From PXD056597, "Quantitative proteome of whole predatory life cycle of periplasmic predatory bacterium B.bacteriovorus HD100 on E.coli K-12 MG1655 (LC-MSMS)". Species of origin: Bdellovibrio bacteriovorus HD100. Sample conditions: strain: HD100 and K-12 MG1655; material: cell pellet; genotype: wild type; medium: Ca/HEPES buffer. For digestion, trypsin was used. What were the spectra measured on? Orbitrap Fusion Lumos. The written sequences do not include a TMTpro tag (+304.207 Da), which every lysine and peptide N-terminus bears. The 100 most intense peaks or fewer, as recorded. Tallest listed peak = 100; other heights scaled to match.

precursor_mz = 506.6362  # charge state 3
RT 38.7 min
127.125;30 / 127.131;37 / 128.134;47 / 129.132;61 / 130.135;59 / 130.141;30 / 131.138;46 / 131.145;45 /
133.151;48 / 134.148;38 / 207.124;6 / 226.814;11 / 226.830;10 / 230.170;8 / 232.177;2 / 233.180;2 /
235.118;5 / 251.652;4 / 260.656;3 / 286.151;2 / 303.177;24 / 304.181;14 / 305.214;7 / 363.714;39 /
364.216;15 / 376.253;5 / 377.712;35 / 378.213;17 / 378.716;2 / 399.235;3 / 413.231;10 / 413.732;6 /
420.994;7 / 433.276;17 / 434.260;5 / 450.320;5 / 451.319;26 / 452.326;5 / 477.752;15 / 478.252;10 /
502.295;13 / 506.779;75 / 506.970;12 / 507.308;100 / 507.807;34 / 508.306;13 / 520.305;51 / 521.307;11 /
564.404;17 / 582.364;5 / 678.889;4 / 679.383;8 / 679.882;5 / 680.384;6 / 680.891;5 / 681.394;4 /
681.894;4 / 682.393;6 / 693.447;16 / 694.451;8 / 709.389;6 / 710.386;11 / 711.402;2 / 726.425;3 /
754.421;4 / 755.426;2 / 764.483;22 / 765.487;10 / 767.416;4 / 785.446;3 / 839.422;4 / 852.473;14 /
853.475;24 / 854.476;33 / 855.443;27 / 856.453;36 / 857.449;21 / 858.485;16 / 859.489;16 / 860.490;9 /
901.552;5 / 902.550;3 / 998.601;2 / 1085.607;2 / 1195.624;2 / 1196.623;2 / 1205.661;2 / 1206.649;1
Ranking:
- QSPHAELK - firm, 99%
Modifications: only the fixed ones; Molecular formula: C55[13C]14H114N14[15N]4O19; Theoretical neutral mass: 1516.8859 Da; Explained intensity: 52%; Cleavages seen: 6 of 7; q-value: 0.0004; Protein's organism: Bdellovibrio bacteriovorus; Neutral mass: 1516.887 Da; Stretches of unproven order: P3-H4
Labelled peaks: reporter at 127.125, reporter at 127.131, reporter at 128.134, reporter at 129.132, reporter at 130.135, reporter at 130.141, reporter at 131.138, reporter at 131.145, reporter at 133.151, reporter at 134.148, tag ion at 305.214, b4^2 at 377.712, b4^2 13C at 378.213, b4^2 13C2 at 378.716, b5^2 at 413.231, b5^2 13C at 413.732, b1 at 433.276, y1 at 451.319, y1 13C at 452.326, b6^2 at 477.752, b6^2 13C at 478.252, b2-18 at 502.295, b2 at 520.305, b2 13C at 521.307, y2 at 564.404, y3 at 693.447, y3 13C at 694.451, a4 at 726.425, b4 at 754.421, b4 13C at 755.426, y4 at 764.483, y4 13C at 765.487, y6 at 998.601